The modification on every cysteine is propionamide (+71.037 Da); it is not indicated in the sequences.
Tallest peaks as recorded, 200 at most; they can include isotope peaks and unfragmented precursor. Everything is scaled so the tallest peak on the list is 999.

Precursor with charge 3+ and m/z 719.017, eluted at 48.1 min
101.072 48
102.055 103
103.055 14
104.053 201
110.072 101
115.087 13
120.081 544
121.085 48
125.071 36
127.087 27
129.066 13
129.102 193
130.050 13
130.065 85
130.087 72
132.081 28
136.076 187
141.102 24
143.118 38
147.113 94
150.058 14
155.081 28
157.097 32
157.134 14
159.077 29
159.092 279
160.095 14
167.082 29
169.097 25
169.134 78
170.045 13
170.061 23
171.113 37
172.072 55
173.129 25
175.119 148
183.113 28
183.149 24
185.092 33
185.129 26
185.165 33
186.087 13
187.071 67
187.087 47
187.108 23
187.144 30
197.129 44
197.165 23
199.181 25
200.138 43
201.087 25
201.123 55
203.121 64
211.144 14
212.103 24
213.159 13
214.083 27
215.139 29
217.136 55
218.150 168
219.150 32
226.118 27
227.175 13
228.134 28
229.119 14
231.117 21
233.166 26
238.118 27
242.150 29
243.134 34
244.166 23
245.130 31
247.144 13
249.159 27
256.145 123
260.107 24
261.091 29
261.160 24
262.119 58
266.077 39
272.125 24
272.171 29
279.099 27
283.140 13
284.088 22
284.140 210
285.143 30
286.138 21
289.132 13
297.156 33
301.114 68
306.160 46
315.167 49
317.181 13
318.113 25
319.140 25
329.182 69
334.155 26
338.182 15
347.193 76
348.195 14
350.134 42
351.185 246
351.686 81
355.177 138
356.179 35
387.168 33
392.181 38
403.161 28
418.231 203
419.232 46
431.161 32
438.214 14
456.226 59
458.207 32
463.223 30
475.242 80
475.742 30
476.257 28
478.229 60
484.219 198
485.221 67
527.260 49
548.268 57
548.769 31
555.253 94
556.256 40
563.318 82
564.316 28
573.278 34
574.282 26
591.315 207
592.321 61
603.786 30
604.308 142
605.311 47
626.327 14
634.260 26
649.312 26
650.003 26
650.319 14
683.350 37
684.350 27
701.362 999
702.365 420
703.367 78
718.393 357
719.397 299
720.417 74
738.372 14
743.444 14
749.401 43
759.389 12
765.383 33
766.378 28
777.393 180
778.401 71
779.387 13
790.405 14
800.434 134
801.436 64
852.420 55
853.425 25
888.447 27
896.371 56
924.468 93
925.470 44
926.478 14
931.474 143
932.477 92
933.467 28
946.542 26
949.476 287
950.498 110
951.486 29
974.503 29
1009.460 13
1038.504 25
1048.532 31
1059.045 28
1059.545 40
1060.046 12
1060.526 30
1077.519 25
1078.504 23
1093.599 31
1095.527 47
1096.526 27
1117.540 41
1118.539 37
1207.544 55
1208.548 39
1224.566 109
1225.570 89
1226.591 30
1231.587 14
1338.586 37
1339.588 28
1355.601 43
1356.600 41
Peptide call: KADYIWFNGEMVPWAEAK (near certain, 99%)
Calculated monoisotopic mass: 2154.0244 Da; Share of listed intensity explained: 67%; Backbone bonds with an ion: 16 of 17; Observed mass: 2154.029 Da; Order not fixed by the main ion series: K1-A2
Marked peaks: 147.11 [y1+] | 218.15 [y2+] | 347.19 [y3+] | 418.23 [y4+] | 604.31 [y5+] | 701.36 [y6+] | 351.19 [y6++] | 800.43 [y7+] | 931.47 [y8+] | 1060.53 [y9+] | 1117.54 [y10+] | 1231.59 [y11+] | 200.14 [b2+] | 315.17 [b3+] | 478.23 [b4+] | 591.32 [b5+] | 777.39 [b6+] | 924.47 [b7+] | 1038.50 [b8+] | 1095.53 [b9+] | 548.27 [b9++] | 1224.57 [b10+] | 1355.60 [b11+] | 129.10 [y1-H2O+] | 130.09 [y1-NH3+] | 201.12 [y2-NH3+] | 329.18 [y3-H2O+] | 683.35 [y6-H2O+] | 183.11 [b2-NH3+] | 297.16 [b3-H2O+] | 759.39 [b6-H2O+] | 1077.52 [b9-H2O+] | 1078.50 [b9-NH3+] | 1207.54 [b10-NH3+] | 603.79 [b10-H2O++] | 1338.59 [b11-NH3+] | 563.32 [a5+] | 749.40 [a6+] | 159.08 [internal-AD-CO] | 169.13 [internal-VP-CO] | 172.07 [internal-NG] | 187.07 [internal-AD] | 197.13 [internal-VP] | 201.09 [internal-AE] | 203.12 [internal-MV-CO] | 231.12 [internal-MV] | 256.15 [internal-PW-CO] | 261.09 [internal-EM] | 262.12 [internal-FN] | 272.13 [internal-AEA] | 279.10 [internal-DY] | 284.14 [internal-PW] | 301.11 [internal-NGE] | 306.16 [internal-WF-CO] | 318.11 [internal-GEM] | 319.14 [internal-FNG] | 334.16 [internal-WF] | 350.13 [internal-ADY] | 355.18 [internal-PWA] | 387.17 [internal-WAE] | 392.18 [internal-DYI] | 458.21 [internal-WAEA] | 463.22 [internal-ADYI] | 484.22 [internal-PWAE] | 102.06 [Imm-E] | 104.05 [Imm-M] | 120.08 [Imm-F] | 136.08 [Imm-Y] | 159.09 [Imm-W] | 121.09 [Imm-F iso1] | 160.10 [Imm-W iso1] | 285.14 [internal-PW iso1] | 348.20 [y3+ iso1] | 351.69 [y6++ iso1] | 356.18 [internal-PWA iso1] | 419.23 [y4+ iso1] | 485.22 [internal-PWAE iso1] | 548.77 [b9++ iso1] | 564.32 [a5+ iso1] | 592.32 [b5+ iso1] | 605.31 [y5+ iso1] | 684.35 [y6-H2O+ iso1] | 702.37 [y6+ iso1] | 703.37 [y6+ iso2] | 778.40 [b6+ iso1] | 801.44 [y7+ iso1] | 925.47 [b7+ iso1] | 926.48 [b7+ iso2] | 932.48 [y8+ iso1] | 1096.53 [b9+ iso1] | 1118.54 [y10+ iso1] | 1208.55 [b10-NH3+ iso1] | 1225.57 [b10+ iso1] | 1339.59 [b11-NH3+ iso1] | 1356.60 [b11+ iso1]

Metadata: The protease used was trypsin. The mass spectrometer used for acquisition was Q Exactive.